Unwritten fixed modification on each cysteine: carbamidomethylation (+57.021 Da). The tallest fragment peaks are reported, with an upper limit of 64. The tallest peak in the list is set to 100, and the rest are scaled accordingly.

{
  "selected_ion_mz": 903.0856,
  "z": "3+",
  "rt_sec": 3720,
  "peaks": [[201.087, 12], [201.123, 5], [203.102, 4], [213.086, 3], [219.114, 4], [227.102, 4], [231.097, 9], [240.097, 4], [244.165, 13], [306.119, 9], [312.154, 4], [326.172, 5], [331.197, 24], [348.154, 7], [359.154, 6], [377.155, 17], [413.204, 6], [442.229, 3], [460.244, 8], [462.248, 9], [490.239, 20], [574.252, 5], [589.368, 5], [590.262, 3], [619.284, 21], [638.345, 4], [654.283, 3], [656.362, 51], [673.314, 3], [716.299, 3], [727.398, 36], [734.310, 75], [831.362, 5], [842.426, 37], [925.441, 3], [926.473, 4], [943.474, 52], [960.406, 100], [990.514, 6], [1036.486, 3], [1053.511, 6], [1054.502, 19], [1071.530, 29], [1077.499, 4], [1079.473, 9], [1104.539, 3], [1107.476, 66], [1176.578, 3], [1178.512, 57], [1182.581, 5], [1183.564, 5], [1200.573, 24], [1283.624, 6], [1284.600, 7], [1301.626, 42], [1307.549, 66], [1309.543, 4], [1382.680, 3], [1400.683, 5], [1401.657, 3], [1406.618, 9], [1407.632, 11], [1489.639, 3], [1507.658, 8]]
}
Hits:
- (pyro)-QGHAIEDPEFAEVTEQTDAPVESPK, secure
Chemical formula: C117H175N29O45; Theoretical neutral mass: 2706.2297 Da; Precursor mass error: +2.0 ppm; Explained intensity: 94%; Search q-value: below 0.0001; Protein: Transcriptional coactivator p15 (PC4) C-terminal domain-containing protein (SMACR_02752, A0A8S8ZE76)
Peak assignments: b9 960.406, b7 734.310, b10 1107.476, b12 1307.549, b11 1178.512, y9 943.474, y6 656.362, y12 1301.626, y8 842.426, y7 727.398, y10 1071.530, y3 331.197, y11 1200.573, b6 619.284, b5 490.239, y10-NH3 1054.502, b4 377.155, y2 244.165, AE internal 201.087, b13 M+1 1407.632, b13 1406.618, a10 1079.473, TE internal 231.097, a5 462.248, b3 306.119, b14 1507.658, y4 460.244, EFA internal 348.154, y12-NH3 1284.600, y12-H2O 1283.624, y10-H2O 1053.511, y8-NH3++ 413.204, TEQ internal 359.154, y13 1400.683, VT internal 201.123, b8 831.362, PVE internal 326.172, PEFAE internal 574.252, FA internal 219.114, PE internal 227.102, y6-H2O 638.345, TE-CO internal 203.102, DP internal 213.086, PEFAEV internal 673.314, y13-H2O 1382.680, y4-H2O 442.229, b12++ 654.283, b7-H2O 716.299

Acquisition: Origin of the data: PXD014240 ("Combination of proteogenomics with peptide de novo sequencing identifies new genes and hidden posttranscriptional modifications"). Organism of origin: Sordaria macrospora. The proteins were cleaved with trypsin.